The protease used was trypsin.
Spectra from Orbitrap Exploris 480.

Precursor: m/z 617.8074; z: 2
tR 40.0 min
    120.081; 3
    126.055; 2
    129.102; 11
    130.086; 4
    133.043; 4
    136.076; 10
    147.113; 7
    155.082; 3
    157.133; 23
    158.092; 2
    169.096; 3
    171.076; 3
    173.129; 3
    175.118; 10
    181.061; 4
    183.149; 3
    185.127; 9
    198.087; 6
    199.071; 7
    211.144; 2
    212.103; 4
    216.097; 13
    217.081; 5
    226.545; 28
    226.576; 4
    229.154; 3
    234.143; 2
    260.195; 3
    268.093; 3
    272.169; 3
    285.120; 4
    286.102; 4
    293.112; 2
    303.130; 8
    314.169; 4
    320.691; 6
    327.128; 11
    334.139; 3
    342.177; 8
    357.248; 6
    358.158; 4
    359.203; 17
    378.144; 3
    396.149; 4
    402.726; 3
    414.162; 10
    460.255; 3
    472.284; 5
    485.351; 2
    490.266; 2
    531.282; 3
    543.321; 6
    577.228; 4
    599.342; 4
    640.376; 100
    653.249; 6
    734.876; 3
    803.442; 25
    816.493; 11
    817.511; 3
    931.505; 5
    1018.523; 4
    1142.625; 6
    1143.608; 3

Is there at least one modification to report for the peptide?
No, there is none to report.

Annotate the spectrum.
* 175.12 = y1 +R
* 359.20 = y3 +PS
* 472.28 = y4 +L
* 543.32 = y5 +A
* 272.17 = y5++
* 640.38 = y6 +P
* 320.69 = y6++
* 803.44 = y7 +Y
* 931.51 = y8 +Q
* 1018.52 = y9 +S
* 217.08 = b2 +ES
* 158.09 = y1-NH3
* 342.18 = y3-NH3
* 199.07 = b2-H2O
* 286.10 = b3-H2O
* 414.16 = b4-H2O
* 577.23 = b5-H2O
* 157.13 = int. AL-CO
* 169.10 = int. PA
* 183.15 = int. LP-CO
* 185.13 = int. AL
* 198.09 = int. SQ-H2O
* 211.14 = int. LP
* 216.10 = int. SQ
* 285.12 = int. SSQ-H2O
* 303.13 = int. SSQ
* 136.08 = Imm-Y

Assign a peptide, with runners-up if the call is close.
ESSQYPALPSR (99%)

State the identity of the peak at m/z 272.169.
The ion observed at m/z 272.169 is y5++. It represents the last 5 residues (ALPSR), charge 2+.

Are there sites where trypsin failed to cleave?
Zero missed sites.

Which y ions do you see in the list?
y1, y3, y4, y5, y6, y7, y8 and y9.

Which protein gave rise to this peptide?
PDZ domain-containing protein (CBS1_03255, A0ABX5QR61), residues 227 to 237.